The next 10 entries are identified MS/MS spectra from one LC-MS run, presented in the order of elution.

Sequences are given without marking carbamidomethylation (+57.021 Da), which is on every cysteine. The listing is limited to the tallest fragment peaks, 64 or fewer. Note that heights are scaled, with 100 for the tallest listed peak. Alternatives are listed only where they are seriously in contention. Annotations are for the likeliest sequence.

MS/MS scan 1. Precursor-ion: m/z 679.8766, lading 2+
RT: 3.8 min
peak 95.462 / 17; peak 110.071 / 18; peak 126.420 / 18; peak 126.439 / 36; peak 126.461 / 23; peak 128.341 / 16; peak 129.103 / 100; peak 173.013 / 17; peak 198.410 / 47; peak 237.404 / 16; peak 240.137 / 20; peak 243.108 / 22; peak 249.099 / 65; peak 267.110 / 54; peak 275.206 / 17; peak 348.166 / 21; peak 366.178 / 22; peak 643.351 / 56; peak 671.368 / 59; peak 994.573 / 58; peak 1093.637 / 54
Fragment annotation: y2 +KK 275.206, b2 +EH 267.110, b3 +V 366.178, y1-H2O 129.103, b2-H2O 249.099, b3-H2O 348.166, parent-NH3 2+ 671.368, imm. H 110.071
Shortlist:
1) EHVNEFKSIKK (prob. 0.90)
Precursor error: +2.4 ppm; Source protein: UTP--glucose-1-phosphate uridylyltransferase (SMACR_04810, A0A8S8ZWD4)

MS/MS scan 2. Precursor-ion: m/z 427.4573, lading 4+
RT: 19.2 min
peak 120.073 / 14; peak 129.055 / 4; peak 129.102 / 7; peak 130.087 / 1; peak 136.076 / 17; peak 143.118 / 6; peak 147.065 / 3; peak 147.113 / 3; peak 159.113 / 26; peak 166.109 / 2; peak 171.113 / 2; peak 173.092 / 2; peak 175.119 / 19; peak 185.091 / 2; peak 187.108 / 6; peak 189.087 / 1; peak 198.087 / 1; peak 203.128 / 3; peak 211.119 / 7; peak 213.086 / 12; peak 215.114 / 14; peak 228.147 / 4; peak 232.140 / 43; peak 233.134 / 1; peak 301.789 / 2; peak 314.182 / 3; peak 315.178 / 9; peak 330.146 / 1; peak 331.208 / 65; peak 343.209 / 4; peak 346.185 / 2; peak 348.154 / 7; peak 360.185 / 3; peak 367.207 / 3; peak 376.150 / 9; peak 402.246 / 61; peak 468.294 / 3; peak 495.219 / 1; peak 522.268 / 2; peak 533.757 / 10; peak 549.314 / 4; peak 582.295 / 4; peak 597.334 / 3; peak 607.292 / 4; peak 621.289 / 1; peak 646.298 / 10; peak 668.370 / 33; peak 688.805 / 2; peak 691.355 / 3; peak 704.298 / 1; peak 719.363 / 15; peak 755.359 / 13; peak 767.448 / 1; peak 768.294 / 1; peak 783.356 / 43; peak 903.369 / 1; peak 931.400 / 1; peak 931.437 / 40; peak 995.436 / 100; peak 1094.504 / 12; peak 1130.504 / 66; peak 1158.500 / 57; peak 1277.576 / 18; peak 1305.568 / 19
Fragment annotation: y1 +R 175.119, y2 +G 232.140, y3 +V 331.208, y3 2+ 166.109, y4 +A 402.246, y5 +F 549.314, b2 +AR 228.147, b6 646.298, b7 +H 783.356, b9 +PD 995.436, b10 +Y 1158.500, b11 +F 1305.568, b12 2+ +A 688.805, y2-NH3 215.114, y3-NH3 314.182, y11-H2O 1277.576, b2-NH3 211.119, b6-CH4SO 582.295, b7-CH4SO 719.363, b9-CH4SO 931.437, b10-CH4SO 1094.504, a7 755.359, a10 1130.504, AV-CO internal 143.118, AV internal 171.113, PS internal 185.091, PD internal 213.086, PDY internal 376.150, imm. Y 136.076
Shortlist:
1) ARPSSM(+15.99)HPDYFAVGR (prob. 0.99)
Precursor error: +0.4 ppm; Source protein: EDC4-like protein pdc1 beta-propeller domain-containing protein (SMACR_04128, A0A8S8ZG54)

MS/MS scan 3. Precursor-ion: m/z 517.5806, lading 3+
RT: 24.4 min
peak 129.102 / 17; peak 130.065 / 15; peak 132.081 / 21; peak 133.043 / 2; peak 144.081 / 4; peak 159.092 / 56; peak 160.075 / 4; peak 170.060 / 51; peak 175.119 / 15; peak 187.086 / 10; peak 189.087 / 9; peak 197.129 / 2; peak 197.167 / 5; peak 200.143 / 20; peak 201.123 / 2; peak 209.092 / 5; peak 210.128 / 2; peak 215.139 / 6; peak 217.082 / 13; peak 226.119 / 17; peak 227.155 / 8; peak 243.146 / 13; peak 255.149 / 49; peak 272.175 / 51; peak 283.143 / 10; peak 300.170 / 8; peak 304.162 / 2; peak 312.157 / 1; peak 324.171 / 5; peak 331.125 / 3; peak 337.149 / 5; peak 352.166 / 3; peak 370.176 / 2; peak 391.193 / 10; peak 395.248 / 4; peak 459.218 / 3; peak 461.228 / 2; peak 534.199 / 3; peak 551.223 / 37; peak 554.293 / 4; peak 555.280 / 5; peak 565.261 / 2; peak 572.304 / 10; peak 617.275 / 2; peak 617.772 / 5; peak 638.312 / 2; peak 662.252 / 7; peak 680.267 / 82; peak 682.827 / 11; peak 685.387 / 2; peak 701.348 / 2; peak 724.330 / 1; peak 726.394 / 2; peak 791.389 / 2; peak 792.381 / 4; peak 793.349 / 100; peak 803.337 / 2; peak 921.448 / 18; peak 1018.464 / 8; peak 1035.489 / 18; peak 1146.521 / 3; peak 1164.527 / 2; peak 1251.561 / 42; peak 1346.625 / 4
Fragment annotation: y1 +R 175.119, y2 +E 304.162, y3 +S 391.193, y4 +C 551.223, y5 +E 680.267, y6 +L 793.349, y7 +K 921.448, y7 2+ 461.228, y8 +N 1035.489, y9 +E 1164.527, y10 +S 1251.561, y11 2+ +L 682.827, b2 +WL 300.170, y4-NH3 534.199, y5-H2O 662.252, y8-NH3 1018.464, y9-H2O 1146.521, y10-H2O 2+ 617.275, y10-NH3 2+ 617.772, y11-H2O 1346.625, a2 272.175, SE-CO internal 189.087, LS internal 201.123, SE internal 217.082, NK internal 243.146, SEN internal 331.125, SENK internal 459.218, imm. C(cam) 133.043, imm. W 159.092
Shortlist:
1) WLSENKLECSER (prob. 0.99)
Precursor error: +0.3 ppm; Source protein: Clathrin heavy chain (SMACR_05963, A0A8S8ZQY1)

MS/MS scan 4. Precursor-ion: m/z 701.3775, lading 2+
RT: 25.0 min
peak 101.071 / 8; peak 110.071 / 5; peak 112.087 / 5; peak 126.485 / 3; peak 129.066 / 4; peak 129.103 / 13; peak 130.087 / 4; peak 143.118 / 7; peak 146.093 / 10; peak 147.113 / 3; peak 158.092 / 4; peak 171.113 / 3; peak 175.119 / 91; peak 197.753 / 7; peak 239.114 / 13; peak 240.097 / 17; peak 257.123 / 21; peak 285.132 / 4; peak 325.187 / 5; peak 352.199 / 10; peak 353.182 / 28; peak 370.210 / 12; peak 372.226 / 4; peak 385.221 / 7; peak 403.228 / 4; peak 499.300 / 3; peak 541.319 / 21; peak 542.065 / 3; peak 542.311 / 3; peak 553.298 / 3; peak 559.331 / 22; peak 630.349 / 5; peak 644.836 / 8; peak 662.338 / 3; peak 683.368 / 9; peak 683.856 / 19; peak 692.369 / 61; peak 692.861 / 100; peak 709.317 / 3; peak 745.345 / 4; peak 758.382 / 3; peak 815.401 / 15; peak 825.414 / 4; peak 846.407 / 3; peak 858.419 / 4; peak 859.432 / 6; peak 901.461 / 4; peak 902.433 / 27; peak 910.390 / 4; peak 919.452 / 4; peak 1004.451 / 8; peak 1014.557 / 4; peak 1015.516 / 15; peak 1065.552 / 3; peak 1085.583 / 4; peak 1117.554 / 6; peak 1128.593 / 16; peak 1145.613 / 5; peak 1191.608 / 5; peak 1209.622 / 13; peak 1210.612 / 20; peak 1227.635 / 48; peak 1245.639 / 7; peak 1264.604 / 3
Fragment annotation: y1 +R 175.119, y3 +LD 403.228, y4 +R 559.331, y8 919.452, y10 +LL 1145.613, b2 +QQ 257.123, b3 +L 370.210, b11 1227.635, y1-NH3 158.092, y3-H2O 385.221, y4-H2O 541.319, y4-NH3 542.311, y6-NH3 758.382, y7-NH3 815.401, y8-H2O 901.461, y8-NH3 902.433, y9-NH3 1015.516, y10-NH3 1128.593, b2-H2O 239.114, b2-NH3 240.097, b3-H2O 352.199, b3-NH3 353.182, b5-NH3 553.298, b8-H2O 825.414, b11-H2O 1209.622, b11-NH3 1210.612, a1 101.071, parent-H2O 2+ 692.369, parent-NH3 2+ 692.861, imm. R-NH3 112.087
Shortlist:
1) QQLLSGTDRLDR (prob. 0.99)
Precursor error: +2.3 ppm; Source protein: t-SNARE coiled-coil homology domain-containing protein (SMACR_06984, A0A8S8ZI05)

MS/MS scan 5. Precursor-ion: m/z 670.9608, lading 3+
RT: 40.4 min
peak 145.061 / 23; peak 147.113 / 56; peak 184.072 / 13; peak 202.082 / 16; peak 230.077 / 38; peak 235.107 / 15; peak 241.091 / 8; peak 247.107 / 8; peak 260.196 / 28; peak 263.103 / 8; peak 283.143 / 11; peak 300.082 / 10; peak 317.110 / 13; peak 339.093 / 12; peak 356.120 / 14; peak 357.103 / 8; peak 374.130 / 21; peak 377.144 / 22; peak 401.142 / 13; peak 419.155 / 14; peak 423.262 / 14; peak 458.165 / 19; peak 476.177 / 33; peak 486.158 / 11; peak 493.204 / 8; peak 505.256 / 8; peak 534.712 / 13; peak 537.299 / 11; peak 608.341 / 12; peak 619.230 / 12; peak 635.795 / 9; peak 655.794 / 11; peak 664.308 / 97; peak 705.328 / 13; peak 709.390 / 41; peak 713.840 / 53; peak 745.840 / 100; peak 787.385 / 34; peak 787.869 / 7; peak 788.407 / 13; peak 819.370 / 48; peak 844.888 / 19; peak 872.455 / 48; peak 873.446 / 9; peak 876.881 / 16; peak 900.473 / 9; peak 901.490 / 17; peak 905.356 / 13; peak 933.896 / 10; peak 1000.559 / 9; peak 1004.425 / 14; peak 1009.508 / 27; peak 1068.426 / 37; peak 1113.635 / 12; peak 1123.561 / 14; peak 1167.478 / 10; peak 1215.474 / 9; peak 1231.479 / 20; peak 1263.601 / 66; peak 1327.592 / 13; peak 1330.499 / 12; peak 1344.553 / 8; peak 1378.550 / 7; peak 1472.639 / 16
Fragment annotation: y1 +K 147.113, y2 +I 260.196, y3 +Y 423.262, y4 +N 537.299, y5 +A 608.341, y6 +T 709.390, y7 +Y 872.455, y8 +H 1009.508, y8 2+ 505.256, y9 +N 1123.561, y10 2+ +M(+15.99) 635.795, y11 +G 1327.592, y11 2+ 664.308, y12 2+ +Y 745.840, y13 2+ +F 819.370, y14 2+ +D 876.881, y15 2+ +N 933.896, b2 +GS 145.061, b4 +ND 374.130, y11-CH4SO 1263.601, y11-NH3 2+ 655.794, y12-H2O 1472.639, y12-CH4SO 2+ 713.840, y14-CH4SO 2+ 844.888, b3-H2O 241.091, b4-H2O 356.120, b4-NH3 357.103, SN-H2O internal 184.072, SN internal 202.082, ND internal 230.077, DF-CO internal 235.107, DF internal 263.103, SND internal 317.110, NDF internal 377.144
Shortlist:
1) GSNDFYGM(+15.99)NHYTANYIK (prob. 0.99)
Precursor error: +1.4 ppm; Source protein: beta-glucosidase (SMACR_02293, A0A8S8ZHS7)

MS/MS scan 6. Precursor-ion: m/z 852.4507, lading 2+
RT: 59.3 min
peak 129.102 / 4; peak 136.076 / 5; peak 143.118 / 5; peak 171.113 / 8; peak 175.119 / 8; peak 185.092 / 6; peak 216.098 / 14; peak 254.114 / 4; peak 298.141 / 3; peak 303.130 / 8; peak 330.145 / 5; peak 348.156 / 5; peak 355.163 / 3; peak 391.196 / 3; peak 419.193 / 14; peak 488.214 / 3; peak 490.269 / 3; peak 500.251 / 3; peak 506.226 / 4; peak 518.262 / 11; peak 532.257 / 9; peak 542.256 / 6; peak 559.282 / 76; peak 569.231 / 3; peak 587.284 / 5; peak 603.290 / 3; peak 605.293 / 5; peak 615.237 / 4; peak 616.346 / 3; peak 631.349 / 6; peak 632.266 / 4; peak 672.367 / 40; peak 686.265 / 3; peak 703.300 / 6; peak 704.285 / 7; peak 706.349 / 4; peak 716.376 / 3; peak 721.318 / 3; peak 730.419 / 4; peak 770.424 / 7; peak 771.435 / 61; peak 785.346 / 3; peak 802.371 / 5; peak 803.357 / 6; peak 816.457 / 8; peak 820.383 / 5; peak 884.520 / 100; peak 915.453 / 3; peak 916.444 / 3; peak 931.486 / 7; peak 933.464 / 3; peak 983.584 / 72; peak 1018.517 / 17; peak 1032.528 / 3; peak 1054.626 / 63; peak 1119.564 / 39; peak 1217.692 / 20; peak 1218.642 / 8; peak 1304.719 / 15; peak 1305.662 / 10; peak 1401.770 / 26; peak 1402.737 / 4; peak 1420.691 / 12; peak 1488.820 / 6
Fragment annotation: y1 +R 175.119, y3 +SE 391.196, y5 +PA 559.282, y6 +I 672.367, y7 +V 771.435, y8 +I 884.520, y9 +V 983.584, y10 +A 1054.626, y11 +Y 1217.692, y12 +S 1304.719, y13 +P 1401.770, b2 +TN 216.098, b3 +S 303.130, b7 721.318, b8 +V 820.383, b9 +I 933.464, b10 +V 1032.528, y5-NH3 542.256, b6-H2O 632.266, b7-H2O 703.300, b7-NH3 704.285, b8-H2O 802.371, b8-NH3 803.357, b9-H2O 915.453, b9-NH3 916.444, SP internal 185.092, PSY-H2O internal 330.145, PSY internal 348.156, PSYA internal 419.193, PSYAV internal 518.262, PSYAVI internal 631.349, imm. Y 136.076
Shortlist:
1) TNSPSYAVIVIPASER (prob. 0.99)
Precursor error: -1.3 ppm; Source protein: FAD-binding PCMH-type domain-containing protein (SMACR_08927, A0A8S8ZP09)
Looks chimeric with: AVIDSVTSDSIQEIAR (2+), giving b2 171.113, y7 816.457, y8 931.486, y9 1018.517, y10 1119.564, y12 1305.662, y13 1420.691

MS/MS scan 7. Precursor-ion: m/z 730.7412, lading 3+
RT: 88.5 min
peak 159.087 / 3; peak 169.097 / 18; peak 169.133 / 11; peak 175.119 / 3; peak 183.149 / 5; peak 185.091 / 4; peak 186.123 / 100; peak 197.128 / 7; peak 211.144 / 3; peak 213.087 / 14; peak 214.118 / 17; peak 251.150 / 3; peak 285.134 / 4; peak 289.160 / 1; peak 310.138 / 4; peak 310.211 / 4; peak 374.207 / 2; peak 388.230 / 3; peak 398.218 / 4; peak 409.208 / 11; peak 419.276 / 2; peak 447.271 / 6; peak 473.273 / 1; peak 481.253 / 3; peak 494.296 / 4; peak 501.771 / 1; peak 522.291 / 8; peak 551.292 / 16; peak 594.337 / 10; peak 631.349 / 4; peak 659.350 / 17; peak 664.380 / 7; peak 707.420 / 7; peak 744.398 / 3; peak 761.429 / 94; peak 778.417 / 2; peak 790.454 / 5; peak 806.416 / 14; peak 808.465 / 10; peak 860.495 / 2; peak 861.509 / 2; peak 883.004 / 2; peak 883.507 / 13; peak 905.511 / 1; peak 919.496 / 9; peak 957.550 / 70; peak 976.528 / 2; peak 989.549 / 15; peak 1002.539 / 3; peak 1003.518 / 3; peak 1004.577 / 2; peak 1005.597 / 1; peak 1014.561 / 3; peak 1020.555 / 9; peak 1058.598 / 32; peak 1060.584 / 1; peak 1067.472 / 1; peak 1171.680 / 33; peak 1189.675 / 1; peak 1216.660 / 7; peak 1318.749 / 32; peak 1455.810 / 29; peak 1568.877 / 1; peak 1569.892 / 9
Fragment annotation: y1 +R 175.119, y2 +N 289.160, y3 +V 388.230, y4 +Y 551.292, y5 +L 664.380, y6 +P 761.429, y7 +V 860.495, y8 +P 957.550, y9 +T 1058.598, y10 +L 1171.680, y11 +F 1318.749, y12 +H 1455.810, y15 2+ +PVL 883.004, b2 +NV 214.118, y6-NH3 744.398, a2 186.123, VP-CO internal 169.133, PL-CO internal 183.149, PD-CO internal 185.091, VP internal 197.128, PL internal 211.144, PD internal 213.087, LH internal 251.150, HF internal 285.134, PDP internal 310.138, PVL internal 310.211, PLY internal 374.207, LHF internal 398.218, VPDP internal 409.208, PVLH internal 447.271, VPLY internal 473.273, PDPVL internal 522.291, PVLHF internal 594.337, PDPVLH internal 659.350, PVLHFL internal 707.420
Shortlist:
1) NVPDPVLHFLTPVPLYVNR (prob. 0.99)
Precursor error: +0.9 ppm; Source protein: Alpha/beta hydrolase fold-3 domain-containing protein (SMACR_07301, A0A8S8ZMG3)

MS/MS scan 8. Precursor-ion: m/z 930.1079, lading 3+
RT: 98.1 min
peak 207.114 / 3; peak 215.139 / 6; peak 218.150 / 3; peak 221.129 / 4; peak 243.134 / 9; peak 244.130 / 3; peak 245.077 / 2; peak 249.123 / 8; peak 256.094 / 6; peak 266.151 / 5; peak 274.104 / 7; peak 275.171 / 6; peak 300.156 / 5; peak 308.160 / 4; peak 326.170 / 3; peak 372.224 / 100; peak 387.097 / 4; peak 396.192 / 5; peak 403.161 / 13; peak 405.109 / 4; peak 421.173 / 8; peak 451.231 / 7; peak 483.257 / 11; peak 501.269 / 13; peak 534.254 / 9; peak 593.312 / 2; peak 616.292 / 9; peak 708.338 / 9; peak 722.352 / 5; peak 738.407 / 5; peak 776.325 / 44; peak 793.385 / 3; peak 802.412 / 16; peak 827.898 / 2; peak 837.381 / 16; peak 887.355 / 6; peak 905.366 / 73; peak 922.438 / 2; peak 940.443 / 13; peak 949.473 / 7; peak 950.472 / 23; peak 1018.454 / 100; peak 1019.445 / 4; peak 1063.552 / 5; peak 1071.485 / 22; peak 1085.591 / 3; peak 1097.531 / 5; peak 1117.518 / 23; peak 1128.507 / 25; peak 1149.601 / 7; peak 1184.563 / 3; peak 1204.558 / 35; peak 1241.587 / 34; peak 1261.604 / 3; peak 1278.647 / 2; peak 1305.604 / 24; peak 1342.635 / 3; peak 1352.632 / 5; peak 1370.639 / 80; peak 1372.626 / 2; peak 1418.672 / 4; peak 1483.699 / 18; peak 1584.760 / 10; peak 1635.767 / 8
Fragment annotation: y2 +AK 218.150, y3 +G 275.171, y4 +P 372.224, y5 +E 501.269, y6 +D 616.292, y7 +C 776.325, y8 +E 905.366, y9 +L 1018.454, y10 +V 1117.518, y11 +S 1204.558, y12 +T 1305.604, y13 +L 1418.672, y21 2+ 1184.563, b3 +DAS 274.104, b4 +F 421.173, b5 +I 534.254, b8 +DKY 940.443, b9 +M 1071.485, b10 +G 1128.507, b11 +L 1241.587, b12 +E 1370.639, b13 +L 1483.699, b14 +T 1584.760, y5-H2O 483.257, y8-H2O 887.355, b3-H2O 256.094, b4-H2O 403.161, b8-H2O 922.438, b12-H2O 1352.632, b15-NH3 2+ 827.898, a12 1342.635, LT internal 215.139, LE internal 243.134, DK internal 244.130, DE internal 245.077, GLE internal 300.156, ECD-H2O internal 387.097, ECD internal 405.109
Shortlist:
1) DASFIDKYMGLELTSVLECDEPGAK (prob. 0.99)
Precursor error: +1.3 ppm; Source protein: Ubiquitin carboxyl-terminal hydrolase (SMACR_06800, A0A8S8ZPZ3)

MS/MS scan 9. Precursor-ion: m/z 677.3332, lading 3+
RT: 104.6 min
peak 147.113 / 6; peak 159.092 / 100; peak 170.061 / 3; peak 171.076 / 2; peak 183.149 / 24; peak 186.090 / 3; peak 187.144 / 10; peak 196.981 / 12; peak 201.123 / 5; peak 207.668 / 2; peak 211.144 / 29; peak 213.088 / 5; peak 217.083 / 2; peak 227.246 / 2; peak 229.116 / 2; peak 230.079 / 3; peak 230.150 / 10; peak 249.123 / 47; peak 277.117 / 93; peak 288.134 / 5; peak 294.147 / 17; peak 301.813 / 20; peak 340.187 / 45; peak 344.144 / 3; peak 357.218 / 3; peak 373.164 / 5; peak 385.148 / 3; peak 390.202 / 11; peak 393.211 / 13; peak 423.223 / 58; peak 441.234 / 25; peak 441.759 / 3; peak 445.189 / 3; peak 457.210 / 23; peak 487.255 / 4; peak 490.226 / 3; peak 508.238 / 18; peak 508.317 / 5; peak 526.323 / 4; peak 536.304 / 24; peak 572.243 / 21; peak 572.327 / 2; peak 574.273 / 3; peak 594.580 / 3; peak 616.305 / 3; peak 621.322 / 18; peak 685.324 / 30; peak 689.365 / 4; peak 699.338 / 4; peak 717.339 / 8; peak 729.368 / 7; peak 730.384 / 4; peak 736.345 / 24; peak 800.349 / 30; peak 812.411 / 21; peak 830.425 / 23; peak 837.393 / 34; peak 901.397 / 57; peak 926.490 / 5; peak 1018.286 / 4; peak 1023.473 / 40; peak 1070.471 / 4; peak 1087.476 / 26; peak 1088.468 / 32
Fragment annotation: y1 +K 147.113, y2 +M(+15.99) 294.147, y3 +Y 457.210, y4 +D 572.243, y5 +I 685.324, y6 +D 800.349, y7 +T 901.397, y8 +W 1087.476, b2 +FE 277.117, b3 +I 390.202, b4 +P 487.255, b7 +LET 830.425, y2-CH4SO 230.150, y3-CH4SO 393.211, y4-CH4SO 508.238, y5-CH4SO 621.322, y7-CH4SO 837.393, y8-CH4SO 1023.473, b7-H2O 812.411, a2 249.123, IP-CO internal 183.149, IP internal 211.144, TD internal 217.083, WT internal 288.134, EIP internal 340.187, DID internal 344.144, PLET internal 441.234, imm. W 159.092
Shortlist:
1) FEIPLETIWTDIDYM(+15.99)K (prob. 0.99)
Precursor error: +1.2 ppm; Source protein: alpha-glucosidase (SMACR_05780, A0A8S8ZEP9)

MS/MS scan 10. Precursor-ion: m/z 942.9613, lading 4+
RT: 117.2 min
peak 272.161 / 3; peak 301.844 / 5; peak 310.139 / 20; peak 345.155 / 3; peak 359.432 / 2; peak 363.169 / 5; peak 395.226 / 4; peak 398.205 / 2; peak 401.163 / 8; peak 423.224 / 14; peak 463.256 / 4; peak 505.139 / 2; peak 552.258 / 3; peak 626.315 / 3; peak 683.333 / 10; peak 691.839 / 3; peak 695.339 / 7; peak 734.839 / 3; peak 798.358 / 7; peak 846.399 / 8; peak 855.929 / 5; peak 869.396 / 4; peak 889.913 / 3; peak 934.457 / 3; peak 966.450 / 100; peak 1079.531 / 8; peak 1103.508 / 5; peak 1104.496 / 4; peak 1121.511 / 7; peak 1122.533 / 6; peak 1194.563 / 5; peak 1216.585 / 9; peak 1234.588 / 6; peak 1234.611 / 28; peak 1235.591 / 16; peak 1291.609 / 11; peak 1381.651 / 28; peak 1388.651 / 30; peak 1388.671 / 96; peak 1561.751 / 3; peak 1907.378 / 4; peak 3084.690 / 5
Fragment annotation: y6 626.315, y7 +G 683.333, y8 +D 798.358, y9 +A 869.396, y10 +P 966.450, y11 +L 1079.531, y12 +D 1194.563, y13 +P 1291.609, y14 +P 1388.671, b7 846.399, b10 +SST 1121.511, b11 +I 1234.588, b12 +F 1381.651, b10-H2O 1103.508, b11-H2O 1216.585, LSA internal 272.161, DPP internal 310.139, VEGD internal 401.163, PPEV internal 423.224
Shortlist:
1) YPYPPEVSSTIFSQLSAIVEGDPPDLPADGYSGTAK (prob. 0.90)
Precursor error: +1.8 ppm; Source protein: mitogen-activated protein kinase kinase (SMACR_01279, A0A8S8ZUP6)

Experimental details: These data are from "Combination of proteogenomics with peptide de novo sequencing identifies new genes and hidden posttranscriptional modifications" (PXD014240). This sample is of Sordaria macrospora origin. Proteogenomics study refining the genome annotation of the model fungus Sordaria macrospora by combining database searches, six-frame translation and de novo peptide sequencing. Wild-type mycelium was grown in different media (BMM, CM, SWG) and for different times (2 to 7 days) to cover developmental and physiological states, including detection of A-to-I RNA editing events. Sample conditions: strain: R19027 (wild type); genotype: wild type; genome: PRJNA391581; material: mycelium; time: 7 days; medium: BMM liquid medium; method: trypsin digestion, pH 8. Peptides were generated by digestion with trypsin.